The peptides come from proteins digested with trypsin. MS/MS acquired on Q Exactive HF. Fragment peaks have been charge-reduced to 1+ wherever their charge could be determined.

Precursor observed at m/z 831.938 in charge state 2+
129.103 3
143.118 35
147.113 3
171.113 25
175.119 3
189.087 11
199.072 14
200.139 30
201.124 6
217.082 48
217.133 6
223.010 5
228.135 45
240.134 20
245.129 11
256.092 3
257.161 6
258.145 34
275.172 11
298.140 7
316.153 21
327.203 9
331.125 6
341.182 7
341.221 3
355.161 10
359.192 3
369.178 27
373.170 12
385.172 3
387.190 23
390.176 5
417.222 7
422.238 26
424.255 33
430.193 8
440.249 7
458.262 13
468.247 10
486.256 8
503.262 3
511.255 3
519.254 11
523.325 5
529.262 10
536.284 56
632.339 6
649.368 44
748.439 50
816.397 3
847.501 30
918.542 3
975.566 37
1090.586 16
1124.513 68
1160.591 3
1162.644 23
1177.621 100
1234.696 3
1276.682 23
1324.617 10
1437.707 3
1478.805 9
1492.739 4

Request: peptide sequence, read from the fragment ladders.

Given a precursor m/z of 831.938 and a charge of 2+, the neutral mass equals 1661.861 Da.

y series, C-terminal end first, starting from the mass of water plus a proton (19.018):
y1 147.113: +128.095 = K
y2 275.172: +128.059 = Q
y3 422.238: +147.066 = F
y4 536.284: +114.046 = N
y5 649.368: +113.084 = L/I
y6 748.439: +99.071 = V
y7 847.501: +99.062 = V
y8 918.542: +71.041 = A
y9 975.566: +57.024 = G
y10 1090.586: +115.020 = D
y11 1177.621: +87.035 = S
y12 1276.682: +99.061 = V
Remainder from the last y ion to MH+: 386.19 = an unread stretch

Reading from the N-terminal end, the b series starts at a proton (1.007):
b2 171.113: +170.106 = perhaps A + V, or G + L/I (order unknown)
b3 258.145: +87.032 = S
b4 387.190: +129.045 = E
b5 486.256: +99.066 = V

So far the sequence reads [gap 170.106]SEVSDGAVVLNFQK, with masses in place of the unread parts. L = Leu or Ile.

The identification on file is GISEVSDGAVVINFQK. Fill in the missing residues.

170.106 Da is GI, whose residues add up to 170.106.
The peptide's calculated mass is 1661.862 Da.

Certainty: 99%
Annotated peaks: 147.113 y1, 275.172 y2, 422.238 y3, 536.284 y4, 649.368 y5, 748.439 y6, 847.501 y7, 918.542 y8, 975.566 y9, 1090.586 y10, 1177.621 y11, 1276.682 y12, 171.113 b2, 258.145 b3, 387.190 b4, 486.256 b5, 129.103 y1-H2O, 257.161 y2-H2O, 519.254 y4-NH3, 632.339 y5-NH3, 1160.591 y11-NH3, 240.134 b3-H2O, 369.178 b4-H2O, 468.247 b5-H2O, 143.118 a2, 359.192 a4, 458.262 a5, 189.087 int SE-CO, 199.072 int SE-H2O, 200.139 int IN-CO, 201.124 int IS, 217.082 int SE, 228.135 int IN, 298.140 int SEV-H2O, 316.153 int SEV, 327.203 int VIN, 331.125 int SDGA, 390.176 int NFQ, 503.262 int INFQ